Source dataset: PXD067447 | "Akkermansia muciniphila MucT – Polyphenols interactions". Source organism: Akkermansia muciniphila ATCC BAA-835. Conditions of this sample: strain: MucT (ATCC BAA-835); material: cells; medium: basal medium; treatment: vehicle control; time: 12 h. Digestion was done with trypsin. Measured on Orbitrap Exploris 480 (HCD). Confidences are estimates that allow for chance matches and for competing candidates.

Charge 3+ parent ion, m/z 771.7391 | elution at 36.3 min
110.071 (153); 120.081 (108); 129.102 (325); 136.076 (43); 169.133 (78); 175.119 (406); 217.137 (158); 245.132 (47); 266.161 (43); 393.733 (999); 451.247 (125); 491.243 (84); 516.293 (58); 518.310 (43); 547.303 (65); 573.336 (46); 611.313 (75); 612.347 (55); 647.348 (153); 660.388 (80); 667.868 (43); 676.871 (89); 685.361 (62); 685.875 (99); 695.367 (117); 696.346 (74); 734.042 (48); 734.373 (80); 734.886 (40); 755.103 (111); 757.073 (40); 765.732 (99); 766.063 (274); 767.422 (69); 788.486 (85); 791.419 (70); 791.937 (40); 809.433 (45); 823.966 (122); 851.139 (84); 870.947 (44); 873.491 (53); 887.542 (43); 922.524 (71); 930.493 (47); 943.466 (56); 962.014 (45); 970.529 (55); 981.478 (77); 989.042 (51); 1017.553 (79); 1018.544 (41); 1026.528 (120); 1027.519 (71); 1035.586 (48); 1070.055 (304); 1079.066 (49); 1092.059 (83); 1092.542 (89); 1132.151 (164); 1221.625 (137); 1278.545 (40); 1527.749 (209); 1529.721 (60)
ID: IMENNLLDRLAEDGRLGIDR, probability 90%
Elemental formula: C96H165N31O33S; Monoisotopic mass: 2312.1907 Da; Precursor error: +2.1 ppm; Matched intensity: 53%; Cleavages seen: 8 of 19; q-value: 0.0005; From protein: Adenylosuccinate lyase (Amuc_1941, B2UNN8); Measured neutral mass: 2312.195 Da; Stretches of unproven order: N4-D8, R9-E12, G14-R15, L16-D19
Assigned peaks: y1 at 175.119, y5 at 573.336, y7(2+) at 393.733, y8(2+) at 451.247, y12(2+) at 685.875, y17(2+) at 970.529, y17(3+) at 647.348, y19(3+) at 734.042, b2 at 245.132, b8 at 943.466, b13 at 1527.749, b15(2+) at 870.947, b19(2+) at 1070.055, y12-H2O(2+) at 676.871, y13-NH3(2+) at 734.886, y14-NH3(2+) at 791.419, y17-NH3(2+) at 962.014, y18-NH3(2+) at 1026.528, y19-NH3(2+) at 1092.059, a2 at 217.137, p-H2O(3+) at 765.732, p-NH3(3+) at 766.063, y19(3+) M+1 at 734.373
Probably mixed in: HKAMDLIGDLTLCGKPILGHVIAIKPGHGPNTELTAK (5+), giving b2 at 266.161, b6 at 696.346, b7 at 809.433, y9 at 930.493, b9 at 981.478, y12 at 1221.625